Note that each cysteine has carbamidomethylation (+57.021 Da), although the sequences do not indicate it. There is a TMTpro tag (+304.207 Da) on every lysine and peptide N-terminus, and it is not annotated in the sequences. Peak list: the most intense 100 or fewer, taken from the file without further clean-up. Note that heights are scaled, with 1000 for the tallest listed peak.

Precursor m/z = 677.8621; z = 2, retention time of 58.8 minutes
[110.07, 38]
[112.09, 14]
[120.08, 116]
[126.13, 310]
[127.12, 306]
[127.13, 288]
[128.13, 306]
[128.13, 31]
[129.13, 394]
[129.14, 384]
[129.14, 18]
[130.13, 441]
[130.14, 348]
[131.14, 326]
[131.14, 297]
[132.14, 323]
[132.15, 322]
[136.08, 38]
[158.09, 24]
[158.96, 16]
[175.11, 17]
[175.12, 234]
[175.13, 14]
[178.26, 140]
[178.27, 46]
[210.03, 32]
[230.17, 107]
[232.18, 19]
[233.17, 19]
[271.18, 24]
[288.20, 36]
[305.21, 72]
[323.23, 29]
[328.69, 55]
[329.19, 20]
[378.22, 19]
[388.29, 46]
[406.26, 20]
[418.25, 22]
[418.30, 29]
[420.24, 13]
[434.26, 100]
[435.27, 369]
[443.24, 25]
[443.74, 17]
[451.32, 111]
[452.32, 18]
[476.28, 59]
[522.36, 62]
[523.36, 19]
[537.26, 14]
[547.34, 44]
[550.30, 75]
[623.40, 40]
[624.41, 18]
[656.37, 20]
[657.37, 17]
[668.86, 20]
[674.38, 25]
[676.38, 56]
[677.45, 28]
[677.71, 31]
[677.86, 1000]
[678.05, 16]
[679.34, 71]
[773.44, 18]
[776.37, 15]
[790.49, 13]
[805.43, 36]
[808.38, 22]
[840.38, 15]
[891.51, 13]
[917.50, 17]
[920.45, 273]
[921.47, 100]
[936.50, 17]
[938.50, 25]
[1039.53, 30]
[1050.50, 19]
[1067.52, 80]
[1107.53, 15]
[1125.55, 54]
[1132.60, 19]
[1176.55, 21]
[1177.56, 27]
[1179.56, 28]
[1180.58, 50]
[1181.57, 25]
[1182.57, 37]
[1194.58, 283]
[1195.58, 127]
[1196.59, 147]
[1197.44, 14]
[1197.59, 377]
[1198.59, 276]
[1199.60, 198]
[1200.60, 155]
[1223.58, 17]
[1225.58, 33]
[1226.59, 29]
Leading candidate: ELEEDFIR
P(correct): 99%
Elemental formula: C54[13C]7H96N12[15N]2O20
Theoretical neutral mass: 1353.7101 Da
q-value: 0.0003
Source protein: Coactosin-like protein (Cotl1, Q9CQI6)
Species: Mus musculus
Observed mass: 1353.710 Da
Order not fixed by the main ion series: none
Peak identities: R-NH3 immonium 112.09; F immonium 120.08; tag reporter 126.13; tag reporter 127.12; tag reporter 127.13; tag reporter 128.13; tag reporter 128.13; tag reporter 129.13; tag reporter 129.14; tag reporter 129.14; tag reporter 130.13; tag reporter 130.14; tag reporter 131.14; tag reporter 131.14; tag reporter 132.14; tag reporter 132.15; y1-NH3 158.09; y1 175.12; y2-NH3 271.18; y2 288.20; tag ion 305.21; a1 406.26; y3-NH3 418.25; b1 434.26; y3 435.27; b2 547.34; y4 550.30; precursor-H2O++ 668.86; precursor++ 677.86; b4 805.43; y6 808.38; b5 920.45; a6 1039.53; b6 1067.52

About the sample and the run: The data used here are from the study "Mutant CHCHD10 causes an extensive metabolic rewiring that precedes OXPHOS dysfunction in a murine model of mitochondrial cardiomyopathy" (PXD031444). In terms of species, the sample is from Mus musculus. Recorded for this sample: material: heart. Enzymatic digestion was performed using trypsin. Instrument: Orbitrap Fusion Lumos (fragmentation by HCD).